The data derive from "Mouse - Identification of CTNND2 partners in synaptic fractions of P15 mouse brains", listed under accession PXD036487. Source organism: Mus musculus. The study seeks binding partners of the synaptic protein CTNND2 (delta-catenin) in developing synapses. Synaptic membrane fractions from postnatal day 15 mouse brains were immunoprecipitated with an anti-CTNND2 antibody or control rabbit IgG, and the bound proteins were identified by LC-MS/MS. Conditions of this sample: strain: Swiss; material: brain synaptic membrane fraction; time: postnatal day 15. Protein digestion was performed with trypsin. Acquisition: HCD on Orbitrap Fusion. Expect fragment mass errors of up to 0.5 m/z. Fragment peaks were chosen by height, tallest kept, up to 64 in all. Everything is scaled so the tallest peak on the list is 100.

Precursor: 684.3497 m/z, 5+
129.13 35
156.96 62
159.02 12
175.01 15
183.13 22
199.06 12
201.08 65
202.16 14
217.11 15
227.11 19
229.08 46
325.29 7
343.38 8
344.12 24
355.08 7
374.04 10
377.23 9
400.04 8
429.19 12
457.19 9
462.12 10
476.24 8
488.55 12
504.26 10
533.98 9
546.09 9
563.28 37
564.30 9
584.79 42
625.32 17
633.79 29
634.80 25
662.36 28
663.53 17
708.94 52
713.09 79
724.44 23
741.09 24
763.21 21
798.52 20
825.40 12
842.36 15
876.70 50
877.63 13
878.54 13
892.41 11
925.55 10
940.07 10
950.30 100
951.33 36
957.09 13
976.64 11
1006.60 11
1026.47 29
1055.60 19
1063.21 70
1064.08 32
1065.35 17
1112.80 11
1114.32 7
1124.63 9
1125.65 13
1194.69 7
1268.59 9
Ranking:
1. LDLDLPVQHYVPEFPEKEYEGEKVSVTTR 99%
Chemical formula: C155H237N37O50; Theoretical neutral mass: 3416.7140 Da; Error: -0.6 ppm; Bonds covered: 15 of 28; Order not fixed by the main ion series: L1-D2, L5-Q8, H9-Y10, P12-E13, P15-E18, Y19-E20, G21-K23
What each peak is:
y(16)^2 or y(24)^3	950.30
y(18)^2	1063.21
a(2)	201.08
y(1)-H2O	156.96
y(15)^2	876.70
b(2)	229.08
y(15)^3	584.79
y(5)	563.28
y(16)^3	633.79
y(26)^3	1026.47
y(6)	662.36
y(1)	175.01
y(21)^3	842.36
a(4)	429.19
y(19)^2	1112.80
y(9)	976.64
y(11)	1268.59
y(3)	377.23
b(4)	457.19
y(5) M+1	564.30
y(4)	476.24
b(10)	1194.69